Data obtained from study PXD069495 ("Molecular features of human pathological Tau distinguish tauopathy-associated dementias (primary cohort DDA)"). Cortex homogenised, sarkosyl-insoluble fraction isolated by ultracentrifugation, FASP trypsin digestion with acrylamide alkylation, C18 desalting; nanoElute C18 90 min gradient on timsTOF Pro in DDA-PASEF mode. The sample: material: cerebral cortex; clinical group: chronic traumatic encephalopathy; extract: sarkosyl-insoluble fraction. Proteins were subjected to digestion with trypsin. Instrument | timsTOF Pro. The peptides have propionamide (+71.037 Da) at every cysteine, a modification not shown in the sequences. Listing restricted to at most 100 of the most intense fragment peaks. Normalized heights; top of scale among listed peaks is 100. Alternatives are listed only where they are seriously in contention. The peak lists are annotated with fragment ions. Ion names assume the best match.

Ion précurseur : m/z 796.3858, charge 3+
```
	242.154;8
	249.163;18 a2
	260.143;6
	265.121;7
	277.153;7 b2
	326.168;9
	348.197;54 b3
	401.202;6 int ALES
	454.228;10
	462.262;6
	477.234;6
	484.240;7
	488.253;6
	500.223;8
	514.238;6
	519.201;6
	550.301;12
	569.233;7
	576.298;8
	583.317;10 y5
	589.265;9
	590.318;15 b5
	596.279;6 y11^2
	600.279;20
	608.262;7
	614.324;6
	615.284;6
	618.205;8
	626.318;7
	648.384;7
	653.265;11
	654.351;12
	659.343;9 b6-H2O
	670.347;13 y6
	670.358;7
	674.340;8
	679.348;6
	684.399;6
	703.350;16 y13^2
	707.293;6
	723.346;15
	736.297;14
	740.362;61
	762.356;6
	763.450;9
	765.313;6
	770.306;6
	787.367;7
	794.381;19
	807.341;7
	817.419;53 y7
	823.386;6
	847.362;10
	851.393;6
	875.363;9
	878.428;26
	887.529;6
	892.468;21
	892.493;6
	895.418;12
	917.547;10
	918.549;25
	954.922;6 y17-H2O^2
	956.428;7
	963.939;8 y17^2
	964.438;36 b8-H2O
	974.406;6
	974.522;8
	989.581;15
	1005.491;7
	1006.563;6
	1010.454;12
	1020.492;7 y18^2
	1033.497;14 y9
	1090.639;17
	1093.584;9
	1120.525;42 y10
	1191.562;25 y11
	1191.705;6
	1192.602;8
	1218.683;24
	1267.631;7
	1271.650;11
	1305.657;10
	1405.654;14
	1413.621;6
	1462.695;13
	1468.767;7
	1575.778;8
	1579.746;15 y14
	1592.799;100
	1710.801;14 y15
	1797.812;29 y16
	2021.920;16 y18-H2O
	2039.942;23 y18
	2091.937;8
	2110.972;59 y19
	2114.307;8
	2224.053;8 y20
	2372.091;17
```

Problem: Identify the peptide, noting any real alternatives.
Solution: YLALESMCTLASSEFSHEAVK
Confidence: 0.99
Alternative assignments: none in contention

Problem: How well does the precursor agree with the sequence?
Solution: Calculated m/z: 796.3801; error: +7.2 ppm.

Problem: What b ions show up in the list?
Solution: b2, b3 and b5.

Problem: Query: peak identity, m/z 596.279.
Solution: The m/z 596.279 peak is y11^2, meaning the last 11 residues (ASSEFSHEAVK), charge 2+.

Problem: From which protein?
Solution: AP-2 complex subunit alpha-1 (AP2A1, O95782), residues 347 to 367 (other genes whose proteins hold it: 1).